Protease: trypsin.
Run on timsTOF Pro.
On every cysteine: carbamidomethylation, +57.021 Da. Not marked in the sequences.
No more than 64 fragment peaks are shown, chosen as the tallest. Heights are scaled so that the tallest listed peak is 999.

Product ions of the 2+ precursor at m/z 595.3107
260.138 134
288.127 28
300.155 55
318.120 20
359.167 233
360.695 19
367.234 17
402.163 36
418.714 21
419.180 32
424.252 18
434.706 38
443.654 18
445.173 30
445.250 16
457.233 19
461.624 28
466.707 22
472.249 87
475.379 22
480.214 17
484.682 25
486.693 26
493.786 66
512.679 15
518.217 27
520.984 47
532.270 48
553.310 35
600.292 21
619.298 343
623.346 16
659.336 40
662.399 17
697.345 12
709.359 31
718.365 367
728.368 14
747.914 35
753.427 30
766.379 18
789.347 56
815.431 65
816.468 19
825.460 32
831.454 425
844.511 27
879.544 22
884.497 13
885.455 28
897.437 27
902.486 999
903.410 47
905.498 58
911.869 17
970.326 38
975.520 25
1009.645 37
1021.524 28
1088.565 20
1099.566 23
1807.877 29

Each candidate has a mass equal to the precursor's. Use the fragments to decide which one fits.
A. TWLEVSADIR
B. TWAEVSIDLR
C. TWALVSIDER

Pick C, TWALVSIDER. Looking at matched b and y ions, we get 2 for A, 4 for B and 8 for C.

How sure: 99%
Explained peaks: 260.138 is a2, 288.127 is b2, 359.167 is b3, 402.163 is y3-17, 419.180 is y3, 472.249 is b4, 532.270 is y4, 553.310 is b5-18, 619.298 is y5, 718.365 is y6, 753.427 is b7-18, 831.454 is y7, 885.455 is y8-17, 902.486 is y8, 1088.565 is y9